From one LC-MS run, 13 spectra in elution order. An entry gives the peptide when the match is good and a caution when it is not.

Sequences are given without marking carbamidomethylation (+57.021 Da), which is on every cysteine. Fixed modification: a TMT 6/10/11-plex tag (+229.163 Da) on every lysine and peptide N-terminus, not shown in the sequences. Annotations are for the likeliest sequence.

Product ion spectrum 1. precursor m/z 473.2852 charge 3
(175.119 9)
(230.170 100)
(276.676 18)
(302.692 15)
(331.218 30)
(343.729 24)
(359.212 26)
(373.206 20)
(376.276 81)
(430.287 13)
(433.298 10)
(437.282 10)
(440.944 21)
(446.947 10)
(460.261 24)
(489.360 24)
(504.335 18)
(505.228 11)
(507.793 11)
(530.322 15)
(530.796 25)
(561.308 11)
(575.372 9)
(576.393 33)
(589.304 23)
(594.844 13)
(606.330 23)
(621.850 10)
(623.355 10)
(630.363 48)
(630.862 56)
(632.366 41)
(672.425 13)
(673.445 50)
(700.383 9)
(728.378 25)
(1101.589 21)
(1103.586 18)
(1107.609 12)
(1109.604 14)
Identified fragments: 376.28 = y1, 489.36 = y2, 576.39 = y3, 673.45 = y4, 530.32 = y7(2+), 359.21 = b1, 460.26 = b2, 589.30 = b3, 373.21 = b4(2+), 728.38 = b4-NH3, 331.22 = a1, 561.31 = a3, 230.17 = whole tag
Proposed sequence: ETERPSIK
P(correct): 99%
Calculated mass: 1416.8342 Da; Share of listed intensity explained: 49%; Neutral mass: 1416.834 Da

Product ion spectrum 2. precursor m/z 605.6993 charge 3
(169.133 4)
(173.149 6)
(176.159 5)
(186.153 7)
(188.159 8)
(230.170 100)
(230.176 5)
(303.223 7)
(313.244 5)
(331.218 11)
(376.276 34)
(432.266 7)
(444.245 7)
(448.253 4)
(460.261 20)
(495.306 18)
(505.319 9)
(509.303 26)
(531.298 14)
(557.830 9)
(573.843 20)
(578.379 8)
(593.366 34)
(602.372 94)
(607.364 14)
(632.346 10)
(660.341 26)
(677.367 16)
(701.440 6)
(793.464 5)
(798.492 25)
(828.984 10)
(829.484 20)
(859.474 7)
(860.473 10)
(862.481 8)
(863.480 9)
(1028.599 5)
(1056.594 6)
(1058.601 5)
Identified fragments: 376.28 = y1, 505.32 = y2, 602.37 = y3, 701.44 = y4, 798.49 = y5, 578.38 = y6(2+), 331.22 = b1, 460.26 = b2, 531.30 = b3, 660.34 = b4, 509.30 = b5(2+), 557.83 = b6(2+), 607.36 = b7(2+), 303.22 = a1, 432.27 = a2, 632.35 = a4, 230.17 = whole tag
Proposed sequence: TEAEKPVPEK
P(correct): 99%
Calculated mass: 1814.0758 Da; Share of listed intensity explained: 65%; Organism: Rattus norvegicus; Neutral mass: 1814.076 Da

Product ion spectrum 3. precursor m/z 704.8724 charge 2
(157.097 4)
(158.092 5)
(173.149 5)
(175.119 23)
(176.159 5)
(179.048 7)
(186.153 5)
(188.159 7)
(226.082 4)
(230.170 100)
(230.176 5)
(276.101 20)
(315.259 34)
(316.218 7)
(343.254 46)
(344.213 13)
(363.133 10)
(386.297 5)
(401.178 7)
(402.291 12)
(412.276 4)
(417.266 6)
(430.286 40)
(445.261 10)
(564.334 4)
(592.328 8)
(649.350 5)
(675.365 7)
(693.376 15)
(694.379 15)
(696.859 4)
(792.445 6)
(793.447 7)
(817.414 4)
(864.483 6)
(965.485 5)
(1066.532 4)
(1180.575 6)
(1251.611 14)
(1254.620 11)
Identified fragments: 175.12 = y1, 817.41 = y7, 344.21 = b1, 445.26 = b2, 592.33 = b3, 693.38 = b4, 792.45 = b5, 158.09 = y1-NH3, 401.18 = y3-NH3, 675.37 = b4-H2O, 316.22 = a1, 417.27 = a2, 564.33 = a3, 230.17 = whole tag
Proposed sequence: NTFTVAQNER
P(correct): 99%
Calculated mass: 1407.7309 Da; Share of listed intensity explained: 43%; Organism: Rattus norvegicus; Neutral mass: 1407.730 Da

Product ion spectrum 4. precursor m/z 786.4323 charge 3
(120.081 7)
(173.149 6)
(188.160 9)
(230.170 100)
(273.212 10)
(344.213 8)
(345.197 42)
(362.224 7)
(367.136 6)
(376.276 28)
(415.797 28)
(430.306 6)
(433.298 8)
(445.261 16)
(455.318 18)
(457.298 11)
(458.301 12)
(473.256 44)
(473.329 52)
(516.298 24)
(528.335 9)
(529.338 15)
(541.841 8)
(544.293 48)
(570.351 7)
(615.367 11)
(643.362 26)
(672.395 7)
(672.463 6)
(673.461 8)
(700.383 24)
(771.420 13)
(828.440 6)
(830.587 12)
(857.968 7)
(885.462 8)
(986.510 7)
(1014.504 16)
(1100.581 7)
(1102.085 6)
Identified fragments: 376.28 = y1, 473.33 = y2, 830.59 = y3, 415.80 = y3(2+), 541.84 = y5(2+), 570.35 = y6(2+), 672.40 = y8(2+), 857.97 = y13(2+), 345.20 = b1, 473.26 = b2, 544.29 = b3, 643.36 = b4, 700.38 = b5, 771.42 = b6, 828.44 = b7, 885.46 = b8, 1014.50 = b9, 455.32 = y2-H2O, 445.26 = a2, 516.30 = a3, 615.37 = a4, 986.51 = a9, 367.14 = internal GGHD, 120.08 = imm F, 230.17 = whole tag
Proposed sequence: DQAVGAGGEFGGHDKPK
P(correct): 99%
Calculated mass: 2356.2744 Da; Share of listed intensity explained: 82%; Organism: Rattus norvegicus; Neutral mass: 2356.275 Da

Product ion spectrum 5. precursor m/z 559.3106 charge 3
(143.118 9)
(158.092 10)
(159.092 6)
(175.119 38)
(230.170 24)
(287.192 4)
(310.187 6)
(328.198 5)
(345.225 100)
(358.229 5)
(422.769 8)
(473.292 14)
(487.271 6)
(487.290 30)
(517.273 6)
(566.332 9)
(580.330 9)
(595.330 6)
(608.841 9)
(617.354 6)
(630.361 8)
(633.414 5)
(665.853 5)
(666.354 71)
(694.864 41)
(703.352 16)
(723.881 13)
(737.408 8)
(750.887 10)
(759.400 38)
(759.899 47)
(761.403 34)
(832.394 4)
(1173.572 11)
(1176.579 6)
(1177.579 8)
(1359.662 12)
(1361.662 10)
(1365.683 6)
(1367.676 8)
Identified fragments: 175.12 = y1, 345.23 = y3, 517.27 = y5, 703.35 = y6, 832.39 = y7, 595.33 = y8(2+), 287.19 = b1, 358.23 = b2, 487.27 = b3, 422.77 = b4(2+), 487.29 = b5(2+), 580.33 = b6(2+), 608.84 = b7(2+), 666.35 = b8(2+), 694.86 = b9(2+), 158.09 = y1-NH3, 328.20 = y3-NH3, 159.09 = imm W, 230.17 = whole tag
Proposed sequence: GAEKEWGDGIR
P(correct): 99%
Calculated mass: 1674.9095 Da; Share of listed intensity explained: 59%; Neutral mass: 1674.910 Da

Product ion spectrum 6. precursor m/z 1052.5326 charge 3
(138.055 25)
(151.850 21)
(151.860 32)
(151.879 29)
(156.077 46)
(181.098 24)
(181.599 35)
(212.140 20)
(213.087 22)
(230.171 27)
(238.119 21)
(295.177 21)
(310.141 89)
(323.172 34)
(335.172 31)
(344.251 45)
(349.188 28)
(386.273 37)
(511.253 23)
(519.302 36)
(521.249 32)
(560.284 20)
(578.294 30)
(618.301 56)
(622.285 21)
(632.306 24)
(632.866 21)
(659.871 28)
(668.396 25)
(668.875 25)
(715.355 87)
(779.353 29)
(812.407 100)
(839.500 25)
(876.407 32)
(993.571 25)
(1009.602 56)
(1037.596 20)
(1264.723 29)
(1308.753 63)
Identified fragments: 156.08 = y1, 779.35 = y7, 876.41 = y8, 386.27 = b1, 839.50 = b6, 1037.60 = b8, 519.30 = b8(2+), 668.88 = b11(2+), 521.25 = y5-CH4SO, 618.30 = y6-CH4SO, 715.36 = y7-CH4SO, 812.41 = y8-CH4SO, 668.40 = b4-NH3, 659.87 = b11-H2O(2+), 1009.60 = a8, 310.14 = internal PPD, 323.17 = internal PPQ, 349.19 = internal PPPG, 622.29 = internal PPDPSQ, 632.31 = internal PPQPPD, 230.17 = whole tag
Proposed sequence: RPTTPGPTPTTPPQPPDPSQPPPGPM[+15.9949]QH
P(correct): 90%
Calculated mass: 3154.5709 Da; Share of listed intensity explained: 61%; Organism: Rattus norvegicus; Neutral mass: 3154.576 Da

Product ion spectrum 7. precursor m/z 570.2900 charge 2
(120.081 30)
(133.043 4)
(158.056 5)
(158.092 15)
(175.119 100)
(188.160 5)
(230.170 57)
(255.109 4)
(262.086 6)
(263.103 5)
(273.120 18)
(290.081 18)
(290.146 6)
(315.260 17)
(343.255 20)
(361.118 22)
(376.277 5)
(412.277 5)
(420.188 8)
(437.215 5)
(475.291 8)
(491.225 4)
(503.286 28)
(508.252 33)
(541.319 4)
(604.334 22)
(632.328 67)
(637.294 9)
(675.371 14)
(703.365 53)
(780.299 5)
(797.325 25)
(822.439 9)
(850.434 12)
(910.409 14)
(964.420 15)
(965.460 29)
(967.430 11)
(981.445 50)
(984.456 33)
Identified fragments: 175.12 = y1, 290.15 = y2, 437.22 = y3, 508.25 = y4, 637.29 = y5, 797.33 = y6, 343.26 = b1, 503.29 = b2, 632.33 = b3, 703.37 = b4, 850.43 = b5, 965.46 = b6, 158.09 = y1-NH3, 273.12 = y2-NH3, 420.19 = y3-NH3, 491.23 = y4-NH3, 780.30 = y6-NH3, 315.26 = a1, 475.29 = a2, 604.33 = a3, 675.37 = a4, 822.44 = a5, 262.09 = internal CE-CO, 263.10 = internal FD, 290.08 = internal CE, 361.12 = internal CEA, 120.08 = imm F, 133.04 = imm C(cam), 230.17 = whole tag
Proposed sequence: LCEAFDR
P(correct): 99%
Calculated mass: 1138.5644 Da; Share of listed intensity explained: 81%; Organism: Rattus norvegicus; Neutral mass: 1138.565 Da

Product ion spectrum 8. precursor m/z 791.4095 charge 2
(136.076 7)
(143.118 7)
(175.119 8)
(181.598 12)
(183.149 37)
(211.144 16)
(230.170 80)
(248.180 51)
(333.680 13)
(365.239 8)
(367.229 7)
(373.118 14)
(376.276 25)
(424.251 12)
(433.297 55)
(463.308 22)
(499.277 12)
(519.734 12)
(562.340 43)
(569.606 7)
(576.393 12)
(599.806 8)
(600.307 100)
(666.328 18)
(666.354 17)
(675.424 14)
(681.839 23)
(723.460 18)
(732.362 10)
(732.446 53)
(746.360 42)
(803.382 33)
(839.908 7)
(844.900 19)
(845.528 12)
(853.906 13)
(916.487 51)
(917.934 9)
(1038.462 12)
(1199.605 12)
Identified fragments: 175.12 = y1, 916.49 = y8, 666.33 = b4, 365.24 = a1, 136.08 = imm Y, 230.17 = whole tag
Proposed sequence: YSADPTVFAPER
P(correct): 60%
Neutral mass: 1580.804 Da
Probably co-isolated: GHAGNPCDPTDEGIFISK/3 at m/z 791.74, with 376.28 = y1, 424.25 = b2, 463.31 = y2, 576.39 = y3, 666.35 = b5, 723.46 = y4, 1038.46 = b8

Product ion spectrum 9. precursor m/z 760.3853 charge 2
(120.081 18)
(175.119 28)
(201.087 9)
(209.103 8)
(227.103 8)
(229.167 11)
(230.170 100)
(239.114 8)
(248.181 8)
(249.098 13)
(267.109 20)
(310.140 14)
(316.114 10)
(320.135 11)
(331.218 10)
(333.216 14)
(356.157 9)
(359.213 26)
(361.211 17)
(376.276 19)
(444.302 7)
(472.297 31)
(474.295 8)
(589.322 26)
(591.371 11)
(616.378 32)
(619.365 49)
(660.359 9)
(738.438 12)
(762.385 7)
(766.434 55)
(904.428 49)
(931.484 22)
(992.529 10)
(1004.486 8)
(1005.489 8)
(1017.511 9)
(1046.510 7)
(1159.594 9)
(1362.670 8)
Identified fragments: 356.16 = y3, 359.21 = b1, 472.30 = b2, 619.37 = b3, 766.43 = b4, 992.53 = b6, 201.09 = y2-H2O, 331.22 = a1, 444.30 = a2, 591.37 = a3, 738.44 = a4, 120.08 = imm F, 230.17 = whole tag
Proposed sequence: ELFFPETAHEA
P(correct): 99%
Calculated mass: 1518.7557 Da; Share of listed intensity explained: 47%; Organism: Rattus norvegicus; Neutral mass: 1518.756 Da
Probably co-isolated: MLDAEDIVNTARPDEK/3 at m/z 759.07, with 376.28 = y1, 474.30 = b2, 589.32 = b3, 660.36 = b4, 904.43 = b6, 1017.51 = b7

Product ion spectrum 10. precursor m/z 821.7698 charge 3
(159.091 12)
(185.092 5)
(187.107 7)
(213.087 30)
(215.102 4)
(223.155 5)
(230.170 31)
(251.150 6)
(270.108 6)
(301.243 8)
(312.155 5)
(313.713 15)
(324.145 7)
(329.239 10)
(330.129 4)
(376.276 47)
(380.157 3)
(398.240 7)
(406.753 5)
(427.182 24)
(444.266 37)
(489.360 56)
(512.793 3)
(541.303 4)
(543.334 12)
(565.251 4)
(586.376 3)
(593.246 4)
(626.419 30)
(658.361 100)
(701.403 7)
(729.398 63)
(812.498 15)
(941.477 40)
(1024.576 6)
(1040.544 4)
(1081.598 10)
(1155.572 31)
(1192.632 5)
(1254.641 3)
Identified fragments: 376.28 = y1, 489.36 = y2, 626.42 = y3, 313.71 = y3(2+), 812.50 = y4, 406.75 = y4(2+), 1024.58 = y6, 512.79 = y6(2+), 1081.60 = y7, 541.30 = y7(2+), 329.24 = b1, 444.27 = b2, 543.33 = b3, 658.36 = b4, 729.40 = b5, 941.48 = b7, 1040.54 = b8, 1155.57 = b9, 1254.64 = b10, 398.24 = y4-NH3(2+), 1192.63 = y8-NH3, 301.24 = a1, 701.40 = a5, 185.09 = internal PD-CO, 187.11 = internal DV-CO, 213.09 = internal PD, 215.10 = internal DV, 223.16 = internal HL-CO, 251.15 = internal HL, 270.11 = internal GPD, 312.16 = internal PDV, 324.15 = internal WH, 330.13 = internal DVD, 427.18 = internal PDVD, 159.09 = imm W, 230.17 = whole tag
Proposed sequence: VDVDAPDVDVQGPDWHLK
P(correct): 99%
Calculated mass: 2462.2847 Da; Share of listed intensity explained: 98%; Organism: Rattus norvegicus; Neutral mass: 2462.288 Da

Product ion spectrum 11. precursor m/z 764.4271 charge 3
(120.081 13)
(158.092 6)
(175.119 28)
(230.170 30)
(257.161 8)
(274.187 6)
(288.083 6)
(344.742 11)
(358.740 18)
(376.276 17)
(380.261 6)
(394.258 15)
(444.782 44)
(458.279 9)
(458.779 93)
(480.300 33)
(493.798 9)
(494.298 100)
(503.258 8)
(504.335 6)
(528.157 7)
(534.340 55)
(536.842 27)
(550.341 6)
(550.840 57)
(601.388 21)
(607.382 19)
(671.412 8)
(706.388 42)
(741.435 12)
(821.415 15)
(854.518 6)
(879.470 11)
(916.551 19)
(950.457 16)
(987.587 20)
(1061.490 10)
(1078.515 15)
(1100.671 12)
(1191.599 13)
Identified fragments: 175.12 = y1, 274.19 = y2, 534.34 = y4, 706.39 = y6, 821.42 = y7, 950.46 = y8, 1078.52 = y9, 1191.60 = y10, 358.74 = b2(2+), 394.26 = b3(2+), 916.55 = b4, 458.78 = b4(2+), 987.59 = b5, 494.30 = b5(2+), 1100.67 = b6, 550.84 = b6(2+), 607.38 = b7(2+), 671.41 = b8(2+), 879.47 = b12(2+), 158.09 = y1-NH3, 257.16 = y2-NH3, 1061.49 = y9-NH3, 288.08 = internal DGD, 120.08 = imm F, 230.17 = whole tag
Proposed sequence: KEAEALLQEDGDFLVR
P(correct): 99%
Calculated mass: 2290.2575 Da; Share of listed intensity explained: 74%; Organism: Rattus norvegicus; Neutral mass: 2290.259 Da

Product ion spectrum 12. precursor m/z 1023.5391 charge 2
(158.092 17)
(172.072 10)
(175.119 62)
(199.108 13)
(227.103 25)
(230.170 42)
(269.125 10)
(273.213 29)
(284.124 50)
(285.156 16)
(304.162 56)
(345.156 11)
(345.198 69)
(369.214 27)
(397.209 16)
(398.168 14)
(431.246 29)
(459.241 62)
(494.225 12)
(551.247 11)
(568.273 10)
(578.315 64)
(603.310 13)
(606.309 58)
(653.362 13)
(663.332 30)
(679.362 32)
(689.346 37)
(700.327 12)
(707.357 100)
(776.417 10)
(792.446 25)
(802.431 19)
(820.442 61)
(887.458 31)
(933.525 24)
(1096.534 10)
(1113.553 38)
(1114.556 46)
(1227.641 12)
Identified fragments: 175.12 = y1, 304.16 = y2, 603.31 = y5, 887.46 = y8, 1113.55 = y10, 345.20 = b1, 459.24 = b2, 606.31 = b3, 707.36 = b4, 820.44 = b5, 933.53 = b6, 158.09 = y1-NH3, 700.33 = y6-NH3, 1096.53 = y10-NH3, 689.35 = b4-H2O, 802.43 = b5-H2O, 431.25 = a2, 578.32 = a3, 679.36 = a4, 792.45 = a5, 172.07 = internal NG, 199.11 = internal PE-CO, 227.10 = internal PE, 284.12 = internal PEG, 285.16 = internal GIN, 397.21 = internal IPEG, 568.27 = internal PEGING, 230.17 = whole tag, 1114.56 = y10 iso1
Proposed sequence: DNFTLIPEGINGIEER
P(correct): 99%
Calculated mass: 2045.0632 Da; Share of listed intensity explained: 85%; Organism: Rattus norvegicus; Neutral mass: 2045.064 Da

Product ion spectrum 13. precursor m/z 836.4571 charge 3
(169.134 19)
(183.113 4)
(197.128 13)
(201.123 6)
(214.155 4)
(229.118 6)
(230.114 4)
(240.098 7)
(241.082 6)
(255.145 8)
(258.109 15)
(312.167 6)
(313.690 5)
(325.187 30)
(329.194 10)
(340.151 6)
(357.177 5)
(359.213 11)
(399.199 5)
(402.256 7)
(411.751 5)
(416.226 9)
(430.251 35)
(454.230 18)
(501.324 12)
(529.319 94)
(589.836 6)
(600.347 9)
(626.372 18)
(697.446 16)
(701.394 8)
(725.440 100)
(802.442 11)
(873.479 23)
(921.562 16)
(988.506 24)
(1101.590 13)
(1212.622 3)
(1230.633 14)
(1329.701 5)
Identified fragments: 329.19 = y3, 416.23 = y4, 600.35 = y6, 701.39 = y7, 802.44 = y8, 873.48 = y9, 988.51 = y10, 1101.59 = y11, 1230.63 = y12, 1329.70 = y13, 359.21 = b1, 430.25 = b2, 529.32 = b3, 626.37 = b4, 725.44 = b5, 921.56 = b7, 255.15 = y2-NH3, 312.17 = y3-NH3, 399.20 = y4-NH3, 1212.62 = y12-H2O, 402.26 = a2, 501.32 = a3, 697.45 = a5, 169.13 = internal VP-CO, 183.11 = internal LS-H2O, 197.13 = internal VP, 201.12 = internal LS, 229.12 = internal EV, 230.11 = internal QE-CO, 240.10 = internal QE-H2O, 258.11 = internal QE, 325.19 = internal PVQ, 357.18 = internal VQE, 454.23 = internal PVQE
Proposed sequence: EAVPVPVQEVEIDATTALSGPR
P(correct): 98%
Calculated mass: 2506.3482 Da; Share of listed intensity explained: 95%; Neutral mass: 2506.349 Da

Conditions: The analysed material came from Rattus norvegicus. The sample: material: whole brain. Protein digestion was performed with trypsin. Spectra were acquired by HCD fragmentation; the instrument was Orbitrap Fusion.